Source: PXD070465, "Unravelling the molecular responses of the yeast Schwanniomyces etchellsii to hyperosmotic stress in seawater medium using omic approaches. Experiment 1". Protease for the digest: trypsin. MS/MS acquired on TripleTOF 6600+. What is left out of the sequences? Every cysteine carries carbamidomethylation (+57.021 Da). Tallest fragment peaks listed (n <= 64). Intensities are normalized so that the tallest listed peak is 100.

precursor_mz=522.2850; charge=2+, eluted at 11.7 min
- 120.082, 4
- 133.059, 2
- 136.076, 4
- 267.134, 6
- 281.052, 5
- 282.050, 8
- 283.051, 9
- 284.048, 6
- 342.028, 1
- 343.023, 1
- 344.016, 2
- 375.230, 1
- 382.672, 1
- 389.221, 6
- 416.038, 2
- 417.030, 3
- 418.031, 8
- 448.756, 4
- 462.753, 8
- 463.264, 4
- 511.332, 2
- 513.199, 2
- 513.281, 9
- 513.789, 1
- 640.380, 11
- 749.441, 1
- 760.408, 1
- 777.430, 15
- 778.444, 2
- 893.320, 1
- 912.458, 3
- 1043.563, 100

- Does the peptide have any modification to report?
  None to report.

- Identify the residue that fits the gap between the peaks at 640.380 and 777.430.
  Peak-to-peak difference 137.050; matches histidine (H), residue mass 137.059.

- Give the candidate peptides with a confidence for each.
  LRQLEHFT - firm, 98%

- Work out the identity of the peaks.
  120.082 is imm(F); 267.134 is y2; 389.221 is b6^2+; 462.753 is b7^2+; 511.332 is b4; 513.281 is p-18^2+; 640.380 is b5; 749.441 is a6; 760.408 is b6-17; 777.430 is b6; 912.458 is y7-18; 1043.563 is p